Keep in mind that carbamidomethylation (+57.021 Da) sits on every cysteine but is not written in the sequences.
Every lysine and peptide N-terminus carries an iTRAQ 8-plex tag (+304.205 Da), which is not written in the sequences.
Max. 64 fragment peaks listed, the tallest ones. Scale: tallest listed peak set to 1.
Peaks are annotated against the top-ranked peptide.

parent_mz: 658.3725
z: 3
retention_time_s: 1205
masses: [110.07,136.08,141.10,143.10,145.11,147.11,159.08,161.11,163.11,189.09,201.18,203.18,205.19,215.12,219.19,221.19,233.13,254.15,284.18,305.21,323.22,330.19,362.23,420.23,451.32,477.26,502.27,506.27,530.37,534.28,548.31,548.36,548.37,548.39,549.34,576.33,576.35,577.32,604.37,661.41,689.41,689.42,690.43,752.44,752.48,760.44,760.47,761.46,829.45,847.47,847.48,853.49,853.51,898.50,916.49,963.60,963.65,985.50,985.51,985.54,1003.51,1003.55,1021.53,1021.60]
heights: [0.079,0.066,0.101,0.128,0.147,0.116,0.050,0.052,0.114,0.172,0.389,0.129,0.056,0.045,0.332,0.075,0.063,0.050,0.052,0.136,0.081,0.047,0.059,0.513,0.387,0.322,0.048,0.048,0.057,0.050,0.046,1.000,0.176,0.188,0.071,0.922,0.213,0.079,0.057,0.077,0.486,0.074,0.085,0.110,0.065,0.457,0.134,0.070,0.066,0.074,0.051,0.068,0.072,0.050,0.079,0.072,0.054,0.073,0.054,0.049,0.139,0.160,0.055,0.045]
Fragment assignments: 451.32 [y1+ +K], 548.37 [y2+ +P], 853.51 [y5+ +TGF], 420.23 [b1+ +N[Deamidated]], 477.26 [b2+ +G], 576.33 [b3+ +V], 689.42 [b4+ +I], 760.44 [b5+ +A], 847.48 [b6+ +S], 1021.53 [b8+ +SS], 1021.60 [y7-H2O+], 916.49 [b7-H2O+], 1003.55 [b8-H2O+], 661.41 [a4+]
Possible sequences:
  N[Deamidated]GVIASSSVTGFPK [99%]
Chemical formula: C74[13C]14H145N21[15N]2O27
Monoisotopic mass: 1972.1091 Da
Error: -6.8 ppm
Explained intensity: 36%
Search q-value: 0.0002
Protein's organism: Arachis hypogaea
Observed mass: 1972.096 Da
Residues the ladder does not order: T10-F12

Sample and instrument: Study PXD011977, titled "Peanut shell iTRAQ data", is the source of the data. The sample is from Arachis hypogaea. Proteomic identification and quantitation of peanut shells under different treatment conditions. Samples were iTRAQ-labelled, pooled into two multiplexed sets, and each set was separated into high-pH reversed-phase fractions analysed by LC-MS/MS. Sample conditions: run type: fraction series; material: shell; extract: high-pH reversed-phase peptide fraction; itraq channels: mixed treatment conditions. The protein sample was treated with trypsin for digestion. Recorded on TripleTOF 5600.